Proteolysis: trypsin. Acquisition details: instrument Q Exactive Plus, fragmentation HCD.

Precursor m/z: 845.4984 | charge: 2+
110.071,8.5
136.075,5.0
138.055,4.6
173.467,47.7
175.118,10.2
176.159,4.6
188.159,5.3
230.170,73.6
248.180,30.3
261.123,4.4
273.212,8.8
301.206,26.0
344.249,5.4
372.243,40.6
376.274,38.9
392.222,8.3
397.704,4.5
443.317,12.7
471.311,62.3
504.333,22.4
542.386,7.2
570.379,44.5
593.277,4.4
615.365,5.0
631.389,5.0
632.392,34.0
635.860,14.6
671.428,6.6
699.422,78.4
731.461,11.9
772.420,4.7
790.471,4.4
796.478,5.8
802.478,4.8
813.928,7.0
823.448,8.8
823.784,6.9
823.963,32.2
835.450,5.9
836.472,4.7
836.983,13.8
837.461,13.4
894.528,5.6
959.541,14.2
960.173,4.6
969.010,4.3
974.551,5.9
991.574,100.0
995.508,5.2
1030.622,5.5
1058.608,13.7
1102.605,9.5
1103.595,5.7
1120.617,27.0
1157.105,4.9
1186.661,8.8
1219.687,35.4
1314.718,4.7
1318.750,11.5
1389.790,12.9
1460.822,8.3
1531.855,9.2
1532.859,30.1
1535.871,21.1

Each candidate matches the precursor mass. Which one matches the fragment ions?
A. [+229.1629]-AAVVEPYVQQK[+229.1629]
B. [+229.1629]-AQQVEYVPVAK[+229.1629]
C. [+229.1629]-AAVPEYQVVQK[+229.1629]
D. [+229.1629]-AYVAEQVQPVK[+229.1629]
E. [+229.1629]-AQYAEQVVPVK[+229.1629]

Option A: [+229.1629]-AAVVEPYVQQK[+229.1629].

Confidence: 0.99
Explained peaks: 991.574 -> y6, 699.422 -> b5, 230.170 -> whole tag, 471.311 -> b3, 570.379 -> b4, 372.243 -> b2, 376.274 -> y1, 1219.687 -> y8, 632.392 -> y3, 1120.617 -> y7, 301.206 -> b1, 504.333 -> y2, 959.541 -> b7, 836.983 -> precursor-NH3++, 1058.608 -> b8, 1389.790 -> y10, 443.317 -> a3, 731.461 -> y4, 1318.750 -> y9, 1102.605 -> y7-H2O, 273.212 -> a1, 1186.661 -> b9, 542.386 -> a4, 671.428 -> a5, 974.551 -> y6-NH3, 796.478 -> b6, 1103.595 -> y7-NH3, 894.528 -> y5, 344.249 -> a2, 615.365 -> y3-NH3, 136.075 -> Imm-Y, 1314.718 -> b10, 261.123 -> PY internal